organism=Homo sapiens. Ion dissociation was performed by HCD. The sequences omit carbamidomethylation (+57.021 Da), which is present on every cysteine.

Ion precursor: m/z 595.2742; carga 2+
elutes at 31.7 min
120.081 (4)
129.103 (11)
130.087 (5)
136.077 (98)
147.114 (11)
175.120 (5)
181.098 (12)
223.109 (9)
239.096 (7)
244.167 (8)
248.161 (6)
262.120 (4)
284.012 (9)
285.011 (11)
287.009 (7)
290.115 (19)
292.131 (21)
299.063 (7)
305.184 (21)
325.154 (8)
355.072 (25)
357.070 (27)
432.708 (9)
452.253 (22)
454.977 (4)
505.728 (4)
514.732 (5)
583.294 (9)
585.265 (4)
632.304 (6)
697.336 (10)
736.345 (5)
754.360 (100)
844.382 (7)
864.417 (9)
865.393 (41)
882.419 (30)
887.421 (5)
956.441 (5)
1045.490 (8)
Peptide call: GSYQGNMFGTK
Confidence: 99%
Alternative assignments: nothing close
Calculated monoisotopic mass: 1188.5234 Da
Precursor error: +8.8 ppm
Matched intensity: 70%
Bond coverage: 9 of 10
Protein match: 55 kDa erythrocyte membrane protein (MPP1, Q00013)
Stretches of unproven order: G1-S2
Identified fragments: 147.114 = y1; 248.161 = y2; 305.184 = y3; 452.253 = y4; 583.294 = y5; 697.336 = y6; 754.360 = y7; 882.419 = y8; 1045.490 = y9; 129.103 = y1-H2O; 130.087 = y1-NH3; 736.345 = y7-H2O; 865.393 = y8-NH3; 432.708 = y8-H2O++; 514.732 = y9-NH3++; 290.115 = b3-H2O; 292.131 = internal-YQ; 120.081 = imm(F); 136.077 = imm(Y)